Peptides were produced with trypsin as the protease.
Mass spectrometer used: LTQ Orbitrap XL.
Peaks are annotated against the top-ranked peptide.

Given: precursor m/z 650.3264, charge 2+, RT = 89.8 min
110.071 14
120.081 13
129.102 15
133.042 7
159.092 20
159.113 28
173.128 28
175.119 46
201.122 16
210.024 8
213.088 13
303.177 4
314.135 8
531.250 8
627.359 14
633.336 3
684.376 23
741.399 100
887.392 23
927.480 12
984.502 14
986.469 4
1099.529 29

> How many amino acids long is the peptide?
Number of residues: 12.

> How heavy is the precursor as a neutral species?
The neutral mass is 1298.638 Da, from (m/z − 1.00728) × 2.

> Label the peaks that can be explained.
  175.119 y(1) +R
  303.177 y(2) +Q
  627.359 y(5) +PQV
  684.376 y(6) +G
  741.399 y(7) +G
  927.480 y(8) +W
  984.502 y(9) +G
  1099.529 y(10) +D
  201.122 b(2) +VT
  173.128 a(2)
  159.092 Imm-W

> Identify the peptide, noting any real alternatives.
1. VTDGWGGPQVQR: 99%

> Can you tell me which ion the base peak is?
What appears at m/z 741.399 is y(7), namely the last 7 residues (GGPQVQR), charge 1+.

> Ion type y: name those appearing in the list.
y1, y2, y5, y6, y7, y8, y9 and y10.

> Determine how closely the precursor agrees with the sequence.
The error is +1.2 ppm relative to the theoretical m/z of 650.3257.

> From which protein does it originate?
Uncharacterized protein (PP_5521, A0A140FW75), residues 165 to 176.